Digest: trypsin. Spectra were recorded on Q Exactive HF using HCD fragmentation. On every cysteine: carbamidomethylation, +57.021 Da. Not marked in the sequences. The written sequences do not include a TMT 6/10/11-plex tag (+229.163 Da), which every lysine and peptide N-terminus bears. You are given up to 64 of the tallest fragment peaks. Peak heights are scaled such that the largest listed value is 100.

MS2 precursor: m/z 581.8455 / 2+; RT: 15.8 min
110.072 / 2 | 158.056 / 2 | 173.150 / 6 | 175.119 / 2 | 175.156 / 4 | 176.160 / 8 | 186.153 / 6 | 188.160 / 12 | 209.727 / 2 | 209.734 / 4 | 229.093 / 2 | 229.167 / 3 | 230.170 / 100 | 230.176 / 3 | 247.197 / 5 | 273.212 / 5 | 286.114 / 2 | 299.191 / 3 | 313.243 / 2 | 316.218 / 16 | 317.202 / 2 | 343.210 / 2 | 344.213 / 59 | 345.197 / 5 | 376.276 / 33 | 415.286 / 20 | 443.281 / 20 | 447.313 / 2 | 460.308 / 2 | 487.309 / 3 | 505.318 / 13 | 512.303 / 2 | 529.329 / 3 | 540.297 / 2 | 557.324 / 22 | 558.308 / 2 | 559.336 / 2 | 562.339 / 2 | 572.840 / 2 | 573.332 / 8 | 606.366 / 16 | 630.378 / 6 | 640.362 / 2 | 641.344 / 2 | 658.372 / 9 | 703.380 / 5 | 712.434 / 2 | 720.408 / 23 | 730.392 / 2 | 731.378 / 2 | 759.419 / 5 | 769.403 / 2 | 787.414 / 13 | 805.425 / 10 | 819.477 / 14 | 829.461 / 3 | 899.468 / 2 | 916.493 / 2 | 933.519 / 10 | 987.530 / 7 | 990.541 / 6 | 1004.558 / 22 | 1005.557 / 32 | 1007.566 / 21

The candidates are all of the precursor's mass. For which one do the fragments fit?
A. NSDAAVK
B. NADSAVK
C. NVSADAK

C.

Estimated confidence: fairly high, 90%
Identified fragments: cleaved tag = 230.170 | b_1 = 344.213 | y_1 = 376.276 | y_5 = 720.408 | a_2 = 415.286 | b_2 = 443.281 | a_1 = 316.218 | y_6 = 819.477 | b_6 = 787.414 | prec-NH3(2+) = 573.332 | y_5-NH3 = 703.380 | a_6 = 759.419 | y_3 = 562.339 | prec-H2O(2+) = 572.840 | b_6-H2O = 769.403 | b_3-H2O = 512.303 | y_2 = 447.313